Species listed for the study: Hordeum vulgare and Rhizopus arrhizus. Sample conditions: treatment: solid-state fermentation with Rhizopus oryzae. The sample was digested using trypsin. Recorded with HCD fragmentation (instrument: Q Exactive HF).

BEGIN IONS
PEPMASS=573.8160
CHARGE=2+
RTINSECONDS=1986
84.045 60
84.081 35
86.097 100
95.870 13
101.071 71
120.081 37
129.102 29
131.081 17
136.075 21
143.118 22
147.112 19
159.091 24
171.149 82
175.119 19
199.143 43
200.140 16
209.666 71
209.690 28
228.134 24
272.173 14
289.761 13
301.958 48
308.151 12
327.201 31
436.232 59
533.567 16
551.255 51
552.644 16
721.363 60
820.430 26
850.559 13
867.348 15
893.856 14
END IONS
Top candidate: VVQVGIN(+0.98)GFGR, 0.99
Modifications: deamidation on N7
Chemical formula: C51H83N15O15
Error: -1.6 ppm
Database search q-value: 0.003
Neutral mass: 1145.617 Da
Residues the ladder does not order: G5-I6, G8-G10
Interpreted peaks: 86.097: imm(L/I) | 171.149: a2 | 101.071: imm(Q) | 84.045: imm(Q-NH3) | 721.363: y7 | 436.232: y4 | 551.255: y5 | 199.143: b2 | 120.081: imm(F) | 327.201: b3 | 820.430: y8 | 228.134: internal-VQ | 175.119: y1 | 200.140: internal-VQ-CO